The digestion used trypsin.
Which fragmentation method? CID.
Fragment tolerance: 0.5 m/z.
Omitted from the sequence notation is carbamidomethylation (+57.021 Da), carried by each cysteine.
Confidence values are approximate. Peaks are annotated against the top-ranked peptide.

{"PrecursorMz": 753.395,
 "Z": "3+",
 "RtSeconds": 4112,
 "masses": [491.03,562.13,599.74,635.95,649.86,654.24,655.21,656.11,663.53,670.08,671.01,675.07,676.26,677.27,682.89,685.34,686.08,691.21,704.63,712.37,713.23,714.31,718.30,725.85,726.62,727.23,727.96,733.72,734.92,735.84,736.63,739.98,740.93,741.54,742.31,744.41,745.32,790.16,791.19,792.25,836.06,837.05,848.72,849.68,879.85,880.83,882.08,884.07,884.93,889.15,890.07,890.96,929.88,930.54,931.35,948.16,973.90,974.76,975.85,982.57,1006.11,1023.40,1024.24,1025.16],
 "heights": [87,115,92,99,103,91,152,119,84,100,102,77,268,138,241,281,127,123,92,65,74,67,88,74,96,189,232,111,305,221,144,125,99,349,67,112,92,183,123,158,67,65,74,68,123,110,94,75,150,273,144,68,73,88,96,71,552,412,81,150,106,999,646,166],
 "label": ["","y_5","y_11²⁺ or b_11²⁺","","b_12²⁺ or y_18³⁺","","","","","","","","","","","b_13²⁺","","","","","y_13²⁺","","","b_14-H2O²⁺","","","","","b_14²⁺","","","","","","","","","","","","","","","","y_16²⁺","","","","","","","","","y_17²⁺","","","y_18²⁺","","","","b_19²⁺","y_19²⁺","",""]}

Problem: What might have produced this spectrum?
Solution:
1. LVVSTSCSLLHTAVDLANETK, probability 0.99

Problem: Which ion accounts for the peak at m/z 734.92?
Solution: Assignment for m/z 734.92: b_14²⁺, i.e. the first 14 residues (LVVSTSCSLLHTAV), charge 2+.